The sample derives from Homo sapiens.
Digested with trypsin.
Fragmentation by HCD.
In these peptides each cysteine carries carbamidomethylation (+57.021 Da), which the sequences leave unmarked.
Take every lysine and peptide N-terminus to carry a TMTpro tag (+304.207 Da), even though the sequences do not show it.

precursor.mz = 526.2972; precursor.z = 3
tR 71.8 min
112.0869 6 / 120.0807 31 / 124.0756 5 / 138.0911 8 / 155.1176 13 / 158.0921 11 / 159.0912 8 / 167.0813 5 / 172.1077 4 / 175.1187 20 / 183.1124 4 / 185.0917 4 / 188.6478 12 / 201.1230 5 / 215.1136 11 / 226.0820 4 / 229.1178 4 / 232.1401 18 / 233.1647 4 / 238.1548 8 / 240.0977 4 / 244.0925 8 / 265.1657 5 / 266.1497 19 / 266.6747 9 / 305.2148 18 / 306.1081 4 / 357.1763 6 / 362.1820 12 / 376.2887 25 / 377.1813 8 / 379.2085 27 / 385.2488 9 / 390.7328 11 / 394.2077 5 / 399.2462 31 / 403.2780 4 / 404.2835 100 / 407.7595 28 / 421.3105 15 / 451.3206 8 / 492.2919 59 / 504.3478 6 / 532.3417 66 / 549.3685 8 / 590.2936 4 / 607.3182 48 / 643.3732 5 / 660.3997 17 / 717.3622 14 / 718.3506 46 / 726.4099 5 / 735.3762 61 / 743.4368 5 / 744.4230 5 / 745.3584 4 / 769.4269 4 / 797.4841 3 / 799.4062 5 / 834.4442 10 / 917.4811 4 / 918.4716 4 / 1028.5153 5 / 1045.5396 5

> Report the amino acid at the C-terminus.
Arginine, written R.

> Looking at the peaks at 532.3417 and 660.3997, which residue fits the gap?
Between the peaks lies a gap of 128.0580, matching glutamine (Q), for which the residue mass is 128.0586.

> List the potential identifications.
VQQT[Dehydrated]VQDLFGR (prob. 90%)

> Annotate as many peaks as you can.
ion	m/z
b1	404.2835
b2	532.3417
y6	735.3762
y4	492.2919
y5	607.3182
y6-NH3	718.3506
F immonium	120.0807
y3	379.2085
a1	376.2887
y1	175.1187
cleaved tag	305.2148
y2	232.1401
b3	660.3997
y6-H2O	717.3622
internal-T[Dehydrated]V-CO	155.1176
y3-NH3	362.1820
y1-NH3	158.0921
y2-NH3	215.1136
y7	834.4442
internal-QD	244.0925
R-NH3 immonium	112.0869
a2	504.3478
internal-QDL	357.1763
b3-NH3	643.3732
b4-NH3	726.4099
y9	1045.5396
b4	743.4368
y9-NH3	1028.5153
internal-DL-CO	201.1230
internal-DL	229.1178
internal-T[Dehydrated]V	183.1124
y5-NH3	590.2936
y8	917.4811

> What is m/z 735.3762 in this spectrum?
The signal at m/z 735.3762 corresponds to y6, namely the last 6 residues (QDLFGR), charge 1+.

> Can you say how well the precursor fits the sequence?
Taking 526.2971 as the calculated m/z, the error equals +0.2 ppm.